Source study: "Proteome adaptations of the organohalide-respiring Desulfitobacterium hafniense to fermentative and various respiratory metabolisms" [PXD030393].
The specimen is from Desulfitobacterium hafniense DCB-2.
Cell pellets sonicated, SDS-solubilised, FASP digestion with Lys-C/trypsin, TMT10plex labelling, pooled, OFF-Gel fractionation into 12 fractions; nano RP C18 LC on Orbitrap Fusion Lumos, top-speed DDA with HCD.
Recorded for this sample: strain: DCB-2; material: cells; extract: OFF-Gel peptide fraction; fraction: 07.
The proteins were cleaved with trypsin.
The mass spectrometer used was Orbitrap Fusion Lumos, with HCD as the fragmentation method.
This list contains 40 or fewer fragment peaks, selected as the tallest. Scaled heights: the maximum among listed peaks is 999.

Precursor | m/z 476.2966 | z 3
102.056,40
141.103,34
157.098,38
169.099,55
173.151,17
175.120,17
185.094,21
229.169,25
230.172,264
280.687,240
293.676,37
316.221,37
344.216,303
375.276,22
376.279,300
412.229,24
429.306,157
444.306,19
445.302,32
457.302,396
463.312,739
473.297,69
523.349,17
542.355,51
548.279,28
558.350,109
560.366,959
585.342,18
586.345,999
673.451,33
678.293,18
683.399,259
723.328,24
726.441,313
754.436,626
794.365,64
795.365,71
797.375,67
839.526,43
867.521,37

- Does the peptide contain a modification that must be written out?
  Yes, this peptide carries a TMT 6/10/11-plex tag on the N-terminus and a TMT 6/10/11-plex tag on K9.

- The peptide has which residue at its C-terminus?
  The residue is lysine (K).

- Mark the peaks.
  376.279 [y1] | 463.312 [y2] | 560.366 [y3] | 280.687 [y3(2+)] | 673.451 [y4] | 344.216 [b1] | 457.302 [b2] | 586.345 [b3] | 683.399 [b4] | 754.436 [b5] | 867.521 [b6] | 445.302 [y2-18] | 542.355 [y3-18] | 316.221 [a1] | 429.306 [a2] | 558.350 [a3] | 726.441 [a5] | 839.526 [a6] | 141.103 [int. PA-28] | 157.098 [int. PS-28] | 169.099 [int. PA] | 185.094 [int. PS] | 102.056 [immonium E] | 230.172 [whole tag]

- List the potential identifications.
  [TMT6plex]-NIEPALPSK[TMT6plex]
Conf.: high

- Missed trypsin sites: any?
  None present.

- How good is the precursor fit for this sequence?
  m/z (calc) = 476.2938; error = +5.8 ppm.

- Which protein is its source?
  Cell divisionFtsK/SpoIIIE (Dhaf_2954, B8FYQ4), residues 195 to 203.

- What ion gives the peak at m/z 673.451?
  The ion y4 accounts for m/z 673.451: the last 4 residues (LPSK), charge 1+.